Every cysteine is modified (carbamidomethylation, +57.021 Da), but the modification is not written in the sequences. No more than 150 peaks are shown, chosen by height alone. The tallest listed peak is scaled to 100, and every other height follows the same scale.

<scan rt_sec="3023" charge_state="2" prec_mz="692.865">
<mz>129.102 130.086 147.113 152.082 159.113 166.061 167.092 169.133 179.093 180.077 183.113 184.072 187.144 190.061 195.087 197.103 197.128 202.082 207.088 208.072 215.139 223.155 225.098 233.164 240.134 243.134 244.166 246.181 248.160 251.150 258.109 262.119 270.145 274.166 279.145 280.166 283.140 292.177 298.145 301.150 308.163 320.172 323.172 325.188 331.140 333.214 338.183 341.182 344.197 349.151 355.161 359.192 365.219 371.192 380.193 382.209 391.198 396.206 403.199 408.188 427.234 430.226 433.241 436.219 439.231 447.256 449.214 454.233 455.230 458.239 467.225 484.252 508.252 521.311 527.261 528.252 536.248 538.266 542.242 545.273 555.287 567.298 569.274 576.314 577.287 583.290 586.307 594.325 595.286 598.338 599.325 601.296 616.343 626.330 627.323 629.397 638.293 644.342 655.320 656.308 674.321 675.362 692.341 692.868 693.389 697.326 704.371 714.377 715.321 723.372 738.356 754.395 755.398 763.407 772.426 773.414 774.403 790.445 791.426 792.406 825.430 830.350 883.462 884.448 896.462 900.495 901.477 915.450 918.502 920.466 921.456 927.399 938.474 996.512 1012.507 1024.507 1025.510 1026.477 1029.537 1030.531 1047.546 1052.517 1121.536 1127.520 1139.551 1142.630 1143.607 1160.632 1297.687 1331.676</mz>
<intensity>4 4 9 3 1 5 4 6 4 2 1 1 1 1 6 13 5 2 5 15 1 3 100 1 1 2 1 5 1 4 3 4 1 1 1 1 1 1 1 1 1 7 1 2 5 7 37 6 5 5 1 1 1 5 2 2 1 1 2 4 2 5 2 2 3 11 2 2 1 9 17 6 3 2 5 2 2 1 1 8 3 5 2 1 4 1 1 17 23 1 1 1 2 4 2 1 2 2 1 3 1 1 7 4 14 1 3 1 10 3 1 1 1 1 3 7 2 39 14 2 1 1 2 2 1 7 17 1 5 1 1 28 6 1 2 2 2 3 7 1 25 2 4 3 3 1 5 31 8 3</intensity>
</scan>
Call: SHLEQPVFNSVK [0.99]
Modifications: none | Molecular formula: C62H97N17O19 | Calculated monoisotopic mass: 1383.7147 Da | Share of listed intensity explained: 67% | From protein: CoA-binding domain-containing protein (g.8941, A0A1B6EQS4) | Location: 76-87 | Measured neutral mass: 1383.715 Da
Marked peaks: 129.102 y1-H2O, 130.086 y1-NH3, 147.113 y1, 169.133 int. PV-CO, 184.072 int. NS-H2O, 197.103 a2, 197.128 int. PV, 202.082 int. NS, 207.088 b2-H2O, 215.139 int. LE-CO, 223.155 int. HL-CO, 225.098 b2, 243.134 int. LE, 246.181 y2, 251.150 int. HL, 258.109 int. EQ, 262.119 int. FN, 283.140 int. NSV-H2O, 301.150 int. NSV, 320.172 b3-H2O, 325.188 int. QPV, 331.140 int. FNS-H2O, 333.214 y3, 338.183 b3, 344.197 int. PVF, 349.151 int. FNS, 355.161 int. EQP, 371.192 int. LEQ, 380.193 int. HLE, 396.206 b7^2+, 430.226 y4-NH3, 439.231 a4, 447.256 y4, 449.214 b4-H2O, 454.233 int. EQPV, 458.239 int. PVFN, 467.225 b4, 508.252 int. HLEQ, 545.273 int. PVFNS, 576.314 y5-H2O, 594.325 y5, 595.286 b5, 644.342 int. PVFNSV, 674.321 b6-H2O, 692.868 precursor^2+, 773.414 y7-NH3, 790.445 y7, 900.495 y8-H2O, 901.477 y8-NH3, 918.502 y8, 920.466 b8-H2O, 938.474 b8, 1029.537 y9-H2O, 1030.531 y9-H2O isotope, 1047.546 y9, 1052.517 b9, 1121.536 b10-H2O, 1139.551 b10, 1142.630 y10-H2O, 1143.607 y10-NH3, 1160.632 y10, 1297.687 y11

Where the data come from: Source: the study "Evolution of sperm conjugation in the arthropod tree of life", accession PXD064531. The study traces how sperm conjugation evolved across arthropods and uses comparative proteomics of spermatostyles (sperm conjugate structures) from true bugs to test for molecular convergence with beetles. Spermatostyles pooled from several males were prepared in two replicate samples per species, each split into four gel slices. The sample was digested using trypsin. Spectrometer: Orbitrap Fusion Lumos.